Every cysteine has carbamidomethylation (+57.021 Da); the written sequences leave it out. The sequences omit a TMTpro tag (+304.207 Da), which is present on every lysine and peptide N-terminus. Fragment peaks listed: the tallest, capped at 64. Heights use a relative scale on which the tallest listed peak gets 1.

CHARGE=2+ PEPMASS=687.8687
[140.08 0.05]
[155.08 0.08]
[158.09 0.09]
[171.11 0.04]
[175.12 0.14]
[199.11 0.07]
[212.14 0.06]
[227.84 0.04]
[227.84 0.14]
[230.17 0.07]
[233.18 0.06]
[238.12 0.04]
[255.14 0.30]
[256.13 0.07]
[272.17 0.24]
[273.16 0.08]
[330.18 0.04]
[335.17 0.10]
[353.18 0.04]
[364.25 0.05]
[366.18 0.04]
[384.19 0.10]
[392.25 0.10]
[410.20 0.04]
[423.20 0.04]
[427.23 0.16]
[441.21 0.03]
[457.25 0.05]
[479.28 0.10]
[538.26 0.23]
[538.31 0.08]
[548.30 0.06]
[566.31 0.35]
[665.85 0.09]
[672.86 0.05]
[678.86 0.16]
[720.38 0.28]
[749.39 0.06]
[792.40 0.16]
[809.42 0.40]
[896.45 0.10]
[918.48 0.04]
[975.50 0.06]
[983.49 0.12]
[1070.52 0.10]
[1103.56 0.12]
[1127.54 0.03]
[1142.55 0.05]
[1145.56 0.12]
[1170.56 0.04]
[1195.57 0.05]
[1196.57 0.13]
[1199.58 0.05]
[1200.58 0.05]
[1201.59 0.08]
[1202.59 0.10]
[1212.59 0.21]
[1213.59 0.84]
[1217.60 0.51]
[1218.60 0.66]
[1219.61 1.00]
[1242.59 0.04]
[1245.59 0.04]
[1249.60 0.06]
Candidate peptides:
#1 SSSPGPTGQPR (confidence 0.99)
Formula: C51[13C]7H96N16[15N]2O20
Theoretical neutral mass: 1373.7224 Da
Precursor error: +0.3 ppm
Intensity explained: 39%
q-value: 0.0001
Species: Homo sapiens
Observed mass: 1373.723 Da
Peak annotations: 175.12 is y1, 272.17 is y2, 457.25 is y4, 809.42 is y8, 896.45 is y9, 983.49 is y10, 392.25 is b1, 479.28 is b2, 566.31 is b3, 720.38 is b5, 918.48 is b7, 975.50 is b8, 1103.56 is b9, 158.09 is y1-NH3, 255.14 is y2-NH3, 792.40 is y8-NH3, 548.30 is b3-H2O, 364.25 is a1, 538.31 is a3, 678.86 is precursor-H2O++, 238.12 is internal GPT-H2O, 256.13 is internal GPT, 353.18 is internal PGPT, 384.19 is internal PTGQ, 410.20 is internal PGPTG, 538.26 is internal PGPTGQ

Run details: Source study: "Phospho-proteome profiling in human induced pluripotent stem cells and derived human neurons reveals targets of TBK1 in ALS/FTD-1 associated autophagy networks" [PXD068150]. Sample organism: Homo sapiens. Recorded for this sample: method: TMTpro 18-plex, Orbitrap HCD MS2. Protease for the digest: trypsin. Fragmentation mode: HCD.